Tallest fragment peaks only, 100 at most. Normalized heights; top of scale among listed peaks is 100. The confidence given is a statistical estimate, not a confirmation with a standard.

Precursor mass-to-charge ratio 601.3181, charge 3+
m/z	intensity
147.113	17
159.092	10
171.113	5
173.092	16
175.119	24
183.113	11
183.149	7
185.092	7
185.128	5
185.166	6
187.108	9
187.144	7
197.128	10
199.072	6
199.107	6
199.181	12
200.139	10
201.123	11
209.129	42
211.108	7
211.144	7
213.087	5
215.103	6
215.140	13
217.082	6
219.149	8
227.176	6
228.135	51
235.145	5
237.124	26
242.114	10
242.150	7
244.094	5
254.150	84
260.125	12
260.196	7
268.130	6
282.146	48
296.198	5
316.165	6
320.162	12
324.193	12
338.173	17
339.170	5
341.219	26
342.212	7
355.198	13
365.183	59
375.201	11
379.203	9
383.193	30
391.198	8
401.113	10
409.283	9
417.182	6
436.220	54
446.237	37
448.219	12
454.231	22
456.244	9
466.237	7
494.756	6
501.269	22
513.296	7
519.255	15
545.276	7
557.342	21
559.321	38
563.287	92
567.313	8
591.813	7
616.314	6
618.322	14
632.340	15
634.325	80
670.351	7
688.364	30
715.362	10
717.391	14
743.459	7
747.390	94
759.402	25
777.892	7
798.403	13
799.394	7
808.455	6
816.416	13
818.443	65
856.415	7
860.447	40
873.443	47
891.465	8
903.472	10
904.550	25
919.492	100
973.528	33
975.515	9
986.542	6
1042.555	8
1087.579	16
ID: [+57.0215]-TTLQVDTLNAELAAER
Posterior probability: 60%
Measured neutral mass: 1800.932 Da
Peak annotations:
* 873.443 = y8
* 559.321 = y5
* 446.237 = y4
* 688.364 = y6
* 759.402 = y7
* 175.119 = y1
* 501.269 = b4
* 1087.579 = y10
* 798.403 = b7-H2O
* 816.416 = b7
* 355.198 = b3-H2O
* 260.125 = b2
* 375.201 = y3
* 715.362 = b6
* 242.114 = b2-H2O
* 856.415 = y8-NH3
* 670.351 = y6-H2O

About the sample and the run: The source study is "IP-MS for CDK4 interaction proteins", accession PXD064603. The sample material stems from Homo sapiens. Sample details: strain: HEK-293T; material: cells; genotype: Flag-CDK4 overexpression; treatment: anti-Flag immunoprecipitation; time: 48 h after transfection; extract: Flag M2-agarose pull-down, SDS-PAGE. Proteins were subjected to digestion with trypsin. Peptides were fragmented with HCD and the spectra were recorded on Orbitrap Fusion Lumos.